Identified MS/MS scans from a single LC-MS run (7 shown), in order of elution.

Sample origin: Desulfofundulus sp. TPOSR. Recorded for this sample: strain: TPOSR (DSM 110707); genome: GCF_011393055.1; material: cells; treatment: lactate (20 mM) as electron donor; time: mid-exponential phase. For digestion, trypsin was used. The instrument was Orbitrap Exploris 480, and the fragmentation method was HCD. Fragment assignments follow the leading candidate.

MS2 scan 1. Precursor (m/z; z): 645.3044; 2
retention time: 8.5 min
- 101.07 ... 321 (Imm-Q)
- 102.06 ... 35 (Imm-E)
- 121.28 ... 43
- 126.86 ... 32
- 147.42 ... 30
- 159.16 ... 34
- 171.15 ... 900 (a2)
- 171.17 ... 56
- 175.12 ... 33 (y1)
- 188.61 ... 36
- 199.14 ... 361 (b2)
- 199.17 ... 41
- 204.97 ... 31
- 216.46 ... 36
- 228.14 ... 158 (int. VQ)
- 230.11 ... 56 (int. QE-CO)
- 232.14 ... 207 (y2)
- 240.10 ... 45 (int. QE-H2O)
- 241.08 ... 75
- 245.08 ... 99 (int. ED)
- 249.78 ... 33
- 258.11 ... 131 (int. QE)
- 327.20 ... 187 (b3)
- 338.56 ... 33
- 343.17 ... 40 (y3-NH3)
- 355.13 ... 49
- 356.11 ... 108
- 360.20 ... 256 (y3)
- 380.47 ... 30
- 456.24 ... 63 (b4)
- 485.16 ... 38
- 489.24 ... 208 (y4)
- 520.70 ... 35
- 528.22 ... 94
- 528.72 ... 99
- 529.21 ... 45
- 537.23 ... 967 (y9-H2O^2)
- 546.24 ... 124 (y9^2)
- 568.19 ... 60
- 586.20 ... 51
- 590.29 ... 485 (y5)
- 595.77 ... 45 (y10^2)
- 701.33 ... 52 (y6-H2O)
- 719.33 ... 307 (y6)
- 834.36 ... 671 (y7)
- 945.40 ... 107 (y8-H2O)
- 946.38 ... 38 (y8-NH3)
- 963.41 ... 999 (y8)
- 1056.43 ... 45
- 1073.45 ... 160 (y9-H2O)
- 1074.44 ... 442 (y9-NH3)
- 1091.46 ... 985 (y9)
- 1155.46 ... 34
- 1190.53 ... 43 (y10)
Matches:
1. VVQEDETEQGR, almost certain
Formula: C51H84N16O23
Mass error: +3.7 ppm
Neutral mass: 1288.594 Da
Order taken from the database: none

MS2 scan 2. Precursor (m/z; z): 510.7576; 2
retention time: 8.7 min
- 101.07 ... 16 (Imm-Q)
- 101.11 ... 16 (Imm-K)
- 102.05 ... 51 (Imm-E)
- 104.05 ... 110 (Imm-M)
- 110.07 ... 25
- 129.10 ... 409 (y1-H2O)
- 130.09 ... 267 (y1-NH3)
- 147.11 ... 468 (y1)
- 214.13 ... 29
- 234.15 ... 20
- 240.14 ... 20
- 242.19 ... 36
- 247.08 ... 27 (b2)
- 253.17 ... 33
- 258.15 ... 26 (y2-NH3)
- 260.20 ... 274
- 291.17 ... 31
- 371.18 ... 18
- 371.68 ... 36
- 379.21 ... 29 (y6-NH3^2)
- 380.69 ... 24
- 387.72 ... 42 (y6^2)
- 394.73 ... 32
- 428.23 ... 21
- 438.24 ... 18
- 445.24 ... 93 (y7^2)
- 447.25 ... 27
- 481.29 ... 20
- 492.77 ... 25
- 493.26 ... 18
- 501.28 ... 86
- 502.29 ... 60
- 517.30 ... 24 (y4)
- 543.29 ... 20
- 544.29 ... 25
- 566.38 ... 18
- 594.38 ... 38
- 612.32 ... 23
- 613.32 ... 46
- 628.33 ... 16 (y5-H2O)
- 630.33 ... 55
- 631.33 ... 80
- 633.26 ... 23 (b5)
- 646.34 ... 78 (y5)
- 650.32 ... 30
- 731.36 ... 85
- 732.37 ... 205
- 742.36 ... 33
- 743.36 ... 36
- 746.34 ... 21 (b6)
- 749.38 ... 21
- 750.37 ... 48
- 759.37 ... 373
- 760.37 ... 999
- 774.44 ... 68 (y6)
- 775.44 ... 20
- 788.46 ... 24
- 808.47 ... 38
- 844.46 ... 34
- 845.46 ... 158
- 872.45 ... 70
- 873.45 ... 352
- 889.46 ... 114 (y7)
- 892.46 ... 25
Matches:
1. MDKEELQK, almost certain
Formula: C42H73N11O16S
Mass error: +4.8 ppm
Neutral mass: 1019.501 Da
Order taken from the database: none
Likely interfering peptide: LRESGSELK [z=2] - y2 260.20, b5 543.29, b6 630.33, b7 759.37, b8 872.45

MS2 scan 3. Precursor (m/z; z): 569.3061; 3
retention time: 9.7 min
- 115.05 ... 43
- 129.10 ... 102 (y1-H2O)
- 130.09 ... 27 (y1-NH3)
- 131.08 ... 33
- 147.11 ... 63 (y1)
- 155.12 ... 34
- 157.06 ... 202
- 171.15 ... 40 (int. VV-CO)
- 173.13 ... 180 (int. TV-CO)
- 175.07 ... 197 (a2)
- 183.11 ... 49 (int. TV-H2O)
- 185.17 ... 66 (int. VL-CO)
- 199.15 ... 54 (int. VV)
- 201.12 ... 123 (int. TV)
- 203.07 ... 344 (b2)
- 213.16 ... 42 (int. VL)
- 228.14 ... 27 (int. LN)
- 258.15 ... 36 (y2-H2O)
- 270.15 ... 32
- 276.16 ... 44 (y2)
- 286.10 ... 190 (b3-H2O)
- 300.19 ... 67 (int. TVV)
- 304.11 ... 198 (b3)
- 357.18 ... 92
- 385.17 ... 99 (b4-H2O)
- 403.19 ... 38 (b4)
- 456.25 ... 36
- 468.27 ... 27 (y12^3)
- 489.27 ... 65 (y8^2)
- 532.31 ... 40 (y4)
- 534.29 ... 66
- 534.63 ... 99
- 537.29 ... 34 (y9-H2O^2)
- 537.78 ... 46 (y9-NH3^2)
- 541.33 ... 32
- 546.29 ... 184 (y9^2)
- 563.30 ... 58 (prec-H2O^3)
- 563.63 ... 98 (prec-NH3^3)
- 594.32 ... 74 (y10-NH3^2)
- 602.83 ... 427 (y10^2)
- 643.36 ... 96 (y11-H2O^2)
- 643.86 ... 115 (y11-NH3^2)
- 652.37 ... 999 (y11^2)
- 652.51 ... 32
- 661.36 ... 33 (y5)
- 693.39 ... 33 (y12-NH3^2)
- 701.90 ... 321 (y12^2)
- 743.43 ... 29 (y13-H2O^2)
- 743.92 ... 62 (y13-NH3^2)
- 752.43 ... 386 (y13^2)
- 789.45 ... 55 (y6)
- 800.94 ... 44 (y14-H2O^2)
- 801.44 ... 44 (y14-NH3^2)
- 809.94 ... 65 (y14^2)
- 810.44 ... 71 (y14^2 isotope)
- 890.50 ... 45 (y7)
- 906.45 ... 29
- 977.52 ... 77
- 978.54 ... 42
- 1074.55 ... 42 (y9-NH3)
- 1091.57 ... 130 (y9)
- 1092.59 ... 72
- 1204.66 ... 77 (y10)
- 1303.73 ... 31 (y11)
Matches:
1. SDTVVLNSTKEKQEK, almost certain
Formula: C71H124N20O28
Mass error: +4.1 ppm
Neutral mass: 1704.896 Da
Order taken from the database: K12-Q13

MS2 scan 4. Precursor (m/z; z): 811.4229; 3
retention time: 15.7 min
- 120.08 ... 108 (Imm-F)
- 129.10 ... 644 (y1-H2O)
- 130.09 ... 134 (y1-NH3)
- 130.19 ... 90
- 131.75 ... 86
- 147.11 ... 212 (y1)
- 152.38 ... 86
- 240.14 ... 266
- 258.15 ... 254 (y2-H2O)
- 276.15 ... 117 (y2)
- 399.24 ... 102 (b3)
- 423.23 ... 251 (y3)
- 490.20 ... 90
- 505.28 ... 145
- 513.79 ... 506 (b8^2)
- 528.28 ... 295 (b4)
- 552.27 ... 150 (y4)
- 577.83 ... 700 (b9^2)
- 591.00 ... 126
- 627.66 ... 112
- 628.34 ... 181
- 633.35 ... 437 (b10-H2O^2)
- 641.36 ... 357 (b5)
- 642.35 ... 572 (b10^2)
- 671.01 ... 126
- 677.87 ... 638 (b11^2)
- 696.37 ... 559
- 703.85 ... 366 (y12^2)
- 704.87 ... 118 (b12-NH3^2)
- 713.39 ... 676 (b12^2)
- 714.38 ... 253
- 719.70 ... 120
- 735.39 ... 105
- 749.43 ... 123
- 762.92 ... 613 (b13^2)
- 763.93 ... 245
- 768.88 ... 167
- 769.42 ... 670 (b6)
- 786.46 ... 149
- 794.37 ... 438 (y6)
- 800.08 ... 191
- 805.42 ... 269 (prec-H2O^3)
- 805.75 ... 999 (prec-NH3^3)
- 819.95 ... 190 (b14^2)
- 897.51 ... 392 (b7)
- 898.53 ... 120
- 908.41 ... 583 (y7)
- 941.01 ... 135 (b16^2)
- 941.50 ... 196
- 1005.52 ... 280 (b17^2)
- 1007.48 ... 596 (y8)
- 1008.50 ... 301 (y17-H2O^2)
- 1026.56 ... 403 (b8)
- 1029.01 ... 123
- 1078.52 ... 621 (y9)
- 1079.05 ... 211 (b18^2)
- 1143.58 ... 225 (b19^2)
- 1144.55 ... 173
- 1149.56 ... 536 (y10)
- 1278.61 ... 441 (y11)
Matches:
1. RIEEIQKEKEAAVNNQEFEK, almost certain
Formula: C104H170N30O37
Mass error: +5.2 ppm
Neutral mass: 2431.247 Da
Order taken from the database: R1-E3, N15-Q16

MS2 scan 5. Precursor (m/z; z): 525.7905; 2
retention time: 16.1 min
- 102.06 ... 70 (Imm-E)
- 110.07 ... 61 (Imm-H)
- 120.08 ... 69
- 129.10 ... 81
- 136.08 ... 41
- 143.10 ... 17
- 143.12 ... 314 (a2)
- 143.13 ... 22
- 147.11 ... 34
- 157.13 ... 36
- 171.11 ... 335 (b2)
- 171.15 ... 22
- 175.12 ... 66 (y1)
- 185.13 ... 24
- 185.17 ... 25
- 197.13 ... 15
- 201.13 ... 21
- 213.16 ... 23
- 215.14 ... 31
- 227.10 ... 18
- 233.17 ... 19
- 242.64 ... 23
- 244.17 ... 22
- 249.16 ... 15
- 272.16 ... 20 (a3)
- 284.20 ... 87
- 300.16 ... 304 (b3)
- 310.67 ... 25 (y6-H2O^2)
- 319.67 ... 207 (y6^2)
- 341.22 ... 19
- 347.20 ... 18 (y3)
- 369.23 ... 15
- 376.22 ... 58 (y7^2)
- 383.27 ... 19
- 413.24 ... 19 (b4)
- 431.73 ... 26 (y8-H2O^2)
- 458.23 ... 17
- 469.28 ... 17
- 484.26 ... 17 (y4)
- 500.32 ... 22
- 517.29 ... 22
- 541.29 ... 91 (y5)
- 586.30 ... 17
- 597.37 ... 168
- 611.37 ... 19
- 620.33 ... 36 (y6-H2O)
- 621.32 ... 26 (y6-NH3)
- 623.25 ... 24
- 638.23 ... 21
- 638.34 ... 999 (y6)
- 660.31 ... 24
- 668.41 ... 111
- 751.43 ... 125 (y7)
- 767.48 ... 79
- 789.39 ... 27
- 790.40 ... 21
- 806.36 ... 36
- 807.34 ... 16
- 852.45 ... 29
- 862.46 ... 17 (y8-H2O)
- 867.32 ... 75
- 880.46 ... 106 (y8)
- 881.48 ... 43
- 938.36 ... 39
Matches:
1. GLELPGHTAR, almost certain
Formula: C45H75N15O14
Mass error: +4.4 ppm
Neutral mass: 1049.566 Da
Order taken from the database: G1-L2, T8-A9

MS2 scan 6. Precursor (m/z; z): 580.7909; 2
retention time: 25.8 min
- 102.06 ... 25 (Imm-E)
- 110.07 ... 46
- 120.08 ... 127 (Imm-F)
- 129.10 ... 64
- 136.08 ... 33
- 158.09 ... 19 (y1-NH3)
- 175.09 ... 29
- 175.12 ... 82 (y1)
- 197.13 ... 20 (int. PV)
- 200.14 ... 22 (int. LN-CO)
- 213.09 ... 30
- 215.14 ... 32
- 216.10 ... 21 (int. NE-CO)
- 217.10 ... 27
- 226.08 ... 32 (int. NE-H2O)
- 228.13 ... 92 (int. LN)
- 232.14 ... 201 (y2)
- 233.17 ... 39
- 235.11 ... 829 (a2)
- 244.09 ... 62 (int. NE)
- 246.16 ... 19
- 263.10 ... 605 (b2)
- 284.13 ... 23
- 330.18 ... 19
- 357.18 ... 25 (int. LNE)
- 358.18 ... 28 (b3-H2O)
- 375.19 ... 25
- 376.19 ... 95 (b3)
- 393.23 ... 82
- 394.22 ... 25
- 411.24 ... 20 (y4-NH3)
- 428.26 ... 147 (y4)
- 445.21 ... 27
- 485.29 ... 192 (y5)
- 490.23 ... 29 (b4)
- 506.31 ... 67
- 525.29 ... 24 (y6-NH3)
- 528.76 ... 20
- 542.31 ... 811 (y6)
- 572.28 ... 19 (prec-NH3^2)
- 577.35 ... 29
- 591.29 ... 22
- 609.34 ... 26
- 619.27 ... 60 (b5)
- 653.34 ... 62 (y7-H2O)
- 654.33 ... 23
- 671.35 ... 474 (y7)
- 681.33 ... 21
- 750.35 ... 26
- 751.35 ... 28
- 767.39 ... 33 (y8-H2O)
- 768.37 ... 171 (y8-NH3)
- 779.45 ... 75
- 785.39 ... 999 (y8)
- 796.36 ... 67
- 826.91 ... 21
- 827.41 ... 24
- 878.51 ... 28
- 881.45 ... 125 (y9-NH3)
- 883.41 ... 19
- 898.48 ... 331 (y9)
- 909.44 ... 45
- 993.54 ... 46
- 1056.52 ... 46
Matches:
1. DFLNEGGPVGR, almost certain
Formula: C50H77N15O17
Mass error: +4.4 ppm
Neutral mass: 1159.567 Da
Order taken from the database: D1-F2, P8-V9
Likely interfering peptide: APDVGLATVYR [z=2] - b3 284.13, y5 609.34, y7 779.45, y9 993.54

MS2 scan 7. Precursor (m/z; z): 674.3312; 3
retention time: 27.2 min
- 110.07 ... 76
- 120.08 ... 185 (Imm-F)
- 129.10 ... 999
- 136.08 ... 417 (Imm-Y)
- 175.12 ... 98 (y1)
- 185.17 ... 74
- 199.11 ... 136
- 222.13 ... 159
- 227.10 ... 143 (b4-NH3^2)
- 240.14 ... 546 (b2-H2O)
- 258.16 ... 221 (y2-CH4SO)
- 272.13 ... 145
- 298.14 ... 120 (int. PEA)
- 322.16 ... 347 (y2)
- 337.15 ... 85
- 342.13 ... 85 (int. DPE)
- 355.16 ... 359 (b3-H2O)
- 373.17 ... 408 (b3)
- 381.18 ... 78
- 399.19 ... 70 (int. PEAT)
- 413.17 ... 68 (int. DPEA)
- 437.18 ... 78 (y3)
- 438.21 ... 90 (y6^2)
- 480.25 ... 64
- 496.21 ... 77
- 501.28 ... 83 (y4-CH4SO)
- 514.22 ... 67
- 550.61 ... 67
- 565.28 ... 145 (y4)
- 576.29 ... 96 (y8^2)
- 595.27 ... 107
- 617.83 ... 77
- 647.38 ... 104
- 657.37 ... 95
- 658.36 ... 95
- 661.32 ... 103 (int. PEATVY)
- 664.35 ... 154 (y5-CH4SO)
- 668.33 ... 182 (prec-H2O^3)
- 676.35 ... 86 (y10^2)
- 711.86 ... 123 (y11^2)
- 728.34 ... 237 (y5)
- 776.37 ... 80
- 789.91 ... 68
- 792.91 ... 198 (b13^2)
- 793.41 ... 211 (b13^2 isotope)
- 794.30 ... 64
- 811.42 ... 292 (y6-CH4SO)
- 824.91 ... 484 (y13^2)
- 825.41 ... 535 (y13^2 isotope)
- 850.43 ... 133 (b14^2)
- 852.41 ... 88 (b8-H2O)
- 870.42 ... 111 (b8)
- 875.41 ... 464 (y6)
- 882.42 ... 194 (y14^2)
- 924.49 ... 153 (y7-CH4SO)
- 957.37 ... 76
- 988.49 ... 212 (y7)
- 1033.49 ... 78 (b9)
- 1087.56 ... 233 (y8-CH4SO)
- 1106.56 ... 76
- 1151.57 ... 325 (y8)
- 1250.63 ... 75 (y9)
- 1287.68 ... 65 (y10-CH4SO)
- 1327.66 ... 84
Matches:
1. EKDPEATVYIFYKDM[+15.9949]R, almost certain
Formula: C91H137N21O29S
Mass error: +5.2 ppm
Neutral mass: 2019.972 Da
Order taken from the database: E1-K2, P4-E5